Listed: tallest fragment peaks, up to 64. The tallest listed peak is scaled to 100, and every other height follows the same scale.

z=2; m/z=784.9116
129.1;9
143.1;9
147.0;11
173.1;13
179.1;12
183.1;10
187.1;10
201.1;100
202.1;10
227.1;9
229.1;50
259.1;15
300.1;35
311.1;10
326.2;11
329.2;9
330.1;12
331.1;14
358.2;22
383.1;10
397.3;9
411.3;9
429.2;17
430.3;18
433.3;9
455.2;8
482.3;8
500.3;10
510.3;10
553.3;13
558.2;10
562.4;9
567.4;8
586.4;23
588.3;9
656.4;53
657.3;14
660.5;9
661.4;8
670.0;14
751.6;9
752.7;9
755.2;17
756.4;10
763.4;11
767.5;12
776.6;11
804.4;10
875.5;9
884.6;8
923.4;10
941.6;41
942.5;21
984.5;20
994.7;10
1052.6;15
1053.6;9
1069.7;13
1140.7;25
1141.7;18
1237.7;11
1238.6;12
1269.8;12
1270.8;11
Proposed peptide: AEVEAQGEVPEVALK, 0.99
Modifications: none | Molecular formula: C68H113N17O25 | Mass error: -0.4 ppm | Share of listed intensity explained: 49% | Backbone bonds with an ion: 10 of 14 | From protein: Periaxin (Prx, O55103) | Position in protein: 342-356 | Cleavage: one end was not made by the enzyme
Marked peaks:
201.1	b2+
656.4	y6+
941.6	y9+
300.1	b3+
1140.7	y11+
942.5	y9+ isotope
430.3	y4+
1141.7	y11+ isotope
429.2	b4+
657.3	y6+ isotope
331.1	y3+
173.1	a2+
1069.7	y10+
1269.8	y12+
1238.6	b12+
147.0	y1+
1270.8	y12+ isotope
183.1	b2-H2O+
500.3	b5+
411.3	b4-H2O+
129.1	y1-H2O+
482.3	b5-H2O+
884.6	y8+

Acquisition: Taxonomy: Mus musculus. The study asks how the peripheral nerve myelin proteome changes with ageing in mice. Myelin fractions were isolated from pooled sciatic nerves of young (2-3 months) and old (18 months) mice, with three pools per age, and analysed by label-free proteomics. Recorded for this sample: strain: C57BL/6J; material: sciatic nerve myelin fraction (pooled nerves); extract: myelin isolated by sucrose gradient ultracentrifugation. Proteolysis: trypsin. Instrument: Orbitrap Fusion Lumos; fragmentation: HCD. MS2 resolution: low (0.5 m/z tolerance).